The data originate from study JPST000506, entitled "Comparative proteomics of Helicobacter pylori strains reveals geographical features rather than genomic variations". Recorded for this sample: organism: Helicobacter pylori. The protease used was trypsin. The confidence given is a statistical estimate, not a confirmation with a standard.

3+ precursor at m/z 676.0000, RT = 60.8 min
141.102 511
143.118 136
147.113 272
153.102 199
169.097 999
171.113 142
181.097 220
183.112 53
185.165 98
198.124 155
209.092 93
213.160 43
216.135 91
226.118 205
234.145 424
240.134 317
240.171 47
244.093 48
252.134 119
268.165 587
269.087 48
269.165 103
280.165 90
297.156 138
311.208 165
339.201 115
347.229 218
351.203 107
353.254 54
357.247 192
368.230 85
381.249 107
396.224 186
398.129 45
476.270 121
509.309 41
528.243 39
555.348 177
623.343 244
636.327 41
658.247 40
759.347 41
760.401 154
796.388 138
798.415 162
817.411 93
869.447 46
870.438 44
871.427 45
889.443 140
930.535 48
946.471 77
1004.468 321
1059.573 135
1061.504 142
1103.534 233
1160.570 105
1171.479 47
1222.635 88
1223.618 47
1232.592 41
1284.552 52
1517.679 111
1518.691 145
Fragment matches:
* 268.165 = int PAV
* 234.145 = y2
* 1004.468 = y8
* 147.113 = y1
* 623.343 = y5
* 1103.534 = y9
* 347.229 = y3
* 226.118 = b2
* 396.224 = b4
* 198.124 = a2
* 760.401 = y6
* 1518.691 = y13 isotope
* 889.443 = y7
* 297.156 = b3
* 476.270 = y4
* 1517.679 = y13
* 381.249 = int PAVL
* 216.135 = y2-H2O
* 368.230 = a4
* 871.427 = y7-H2O
* 509.309 = b5
* 759.347 = y13++
Sequence: [Carbamidomethyl]-APAVLGNNEVDEHFELSK 0.70
Neutral mass: 2024.978 Da